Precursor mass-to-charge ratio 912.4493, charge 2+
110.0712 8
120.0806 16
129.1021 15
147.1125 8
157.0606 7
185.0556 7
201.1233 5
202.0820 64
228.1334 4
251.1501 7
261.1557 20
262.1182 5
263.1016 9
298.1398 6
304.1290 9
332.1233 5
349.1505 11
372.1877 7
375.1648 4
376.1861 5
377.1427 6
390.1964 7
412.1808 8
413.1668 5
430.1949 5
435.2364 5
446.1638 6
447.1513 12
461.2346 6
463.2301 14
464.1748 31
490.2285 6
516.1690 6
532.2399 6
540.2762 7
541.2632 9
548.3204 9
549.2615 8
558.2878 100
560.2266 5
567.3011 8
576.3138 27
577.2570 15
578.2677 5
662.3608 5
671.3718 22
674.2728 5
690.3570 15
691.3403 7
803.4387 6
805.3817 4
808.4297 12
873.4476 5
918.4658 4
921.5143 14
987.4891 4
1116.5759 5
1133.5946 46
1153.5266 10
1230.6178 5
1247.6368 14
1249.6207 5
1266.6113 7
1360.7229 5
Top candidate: SNFDLNPDLHLPAENK - very high, 99%
PTMs: none; Theoretical neutral mass: 1822.8850 Da; Share of listed intensity explained: 82%; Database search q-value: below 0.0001; Species: Mus musculus; Observed mass: 1822.884 Da; Residues whose order the peaks leave open: S1-N2, P7-D8
Marked peaks:
110.07  H immonium
120.08  F immonium
129.10  y1-H2O
147.11  y1
185.06  b2-NH3
202.08  b2
228.13  int. LN
251.15  int. LH
261.16  y2
262.12  int. NF
263.10  int. FD
298.14  int. PAE
332.12  b3-NH3
349.15  b3
372.19  y3-H2O
376.19  int. FDL
377.14  int. NFD
390.20  y3
412.18  int. PAEN
446.16  b4-H2O
447.15  b4-NH3
461.23  y4
463.23  int. PDLH
464.17  b4
490.23  int. NFDL
540.28  y5-H2O
541.26  y5-NH3
558.29  y5
567.30  y10^2+
576.31  int. PDLHL
577.26  b5
671.37  y6
674.27  b6-NH3
808.43  y7
921.51  y8
1116.58  y10-NH3
1133.59  y10
1153.53  b10
1230.62  y11-NH3
1247.64  y11
1266.61  b11
1360.72  y12

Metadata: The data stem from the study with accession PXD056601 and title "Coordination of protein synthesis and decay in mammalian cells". The sample under study is from Mus musculus. The study asks how changes in global protein synthesis rates alter protein degradation and dilution rates in mammalian cells. It combines live-cell imaging and modelling with label-free proteomics of mouse fibroblasts (NIH/3T3) and mouse embryonic stem cells (CGR8) treated with cycloheximide or DMSO vehicle. Protease: trypsin. Instrument and fragmentation method: Orbitrap Exploris 480, HCD.